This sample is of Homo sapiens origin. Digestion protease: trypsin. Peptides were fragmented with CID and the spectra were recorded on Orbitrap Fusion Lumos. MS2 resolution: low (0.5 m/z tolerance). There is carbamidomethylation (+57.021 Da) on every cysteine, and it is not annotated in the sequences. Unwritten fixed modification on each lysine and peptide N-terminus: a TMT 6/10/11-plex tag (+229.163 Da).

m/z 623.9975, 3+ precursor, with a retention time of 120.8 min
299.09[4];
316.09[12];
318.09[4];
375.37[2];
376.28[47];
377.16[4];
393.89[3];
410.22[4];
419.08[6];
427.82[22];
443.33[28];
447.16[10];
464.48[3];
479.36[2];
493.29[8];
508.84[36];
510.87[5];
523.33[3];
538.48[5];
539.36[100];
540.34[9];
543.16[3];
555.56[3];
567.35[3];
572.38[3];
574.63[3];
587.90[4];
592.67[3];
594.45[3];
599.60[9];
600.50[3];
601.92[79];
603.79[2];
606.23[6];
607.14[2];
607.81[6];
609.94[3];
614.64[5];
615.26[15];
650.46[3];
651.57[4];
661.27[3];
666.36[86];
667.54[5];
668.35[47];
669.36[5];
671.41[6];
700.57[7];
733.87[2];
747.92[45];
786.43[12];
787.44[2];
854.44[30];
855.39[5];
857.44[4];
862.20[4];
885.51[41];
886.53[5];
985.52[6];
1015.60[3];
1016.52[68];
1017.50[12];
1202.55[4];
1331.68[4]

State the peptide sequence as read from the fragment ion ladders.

The precursor ion (m/z 623.9975, charge 3+) has a neutral mass of 1868.971 Da.

y-ion ladder, read starting at the C-terminus, from H2O plus a proton (19.018):
y1 376.28: +357.26 = K(+229.16)
y2 539.36: +163.08 = Y
y3 668.35: +128.99 = E
y4 854.44: +186.09 = W
y5 985.52: +131.08 = M
The last y ion falls 884.46 short of MH+, which corresponds to a gap (residues unknown)

The b ions, taken from the N-terminus, build up from a proton (1.007):
b(n) 572.38: +571.37 = a gap that could be R + W, after taking off the terminal +229.16
b(n) 671.41: +99.03 = V
b(n) 786.43: +115.02 = D
b(n) 885.51: +99.08 = V
b(n) 1016.52: +131.01 = M
b(n) 1202.55: +186.03 = W
b(n) 1331.68: +129.13 = E
Subtracting water and the last b ion from MH+: 520.29 = a gap that could be K(+229.16) + Y

So far the sequence reads [gap 571.37]VDVMWEYK, with masses in place of the unread parts.

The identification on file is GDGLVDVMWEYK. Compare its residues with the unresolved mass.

571.37 = [+229.1629]-GDGL (calculated 571.317)
Peptide mass: 1868.975 Da (calculated).

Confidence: 0.99
Peak annotations: 376.28 y1, 539.36 y2, 668.35 y3, 854.44 y4, 427.82 y4²⁺, 985.52 y5, 493.29 y5²⁺, 572.38 b4, 671.41 b5, 786.43 b6, 393.89 b6²⁺, 885.51 b7, 443.33 b7²⁺, 1016.52 b8, 508.84 b8²⁺, 1202.55 b9, 601.92 b9²⁺, 1331.68 b10, 666.36 b10²⁺, 747.92 b11²⁺, 377.16 y1 M+1, 540.34 y2 M+1, 669.36 y3 M+1, 787.44 b6 M+1, 855.39 y4 M+1, 886.53 b7 M+1, 1017.50 b8 M+1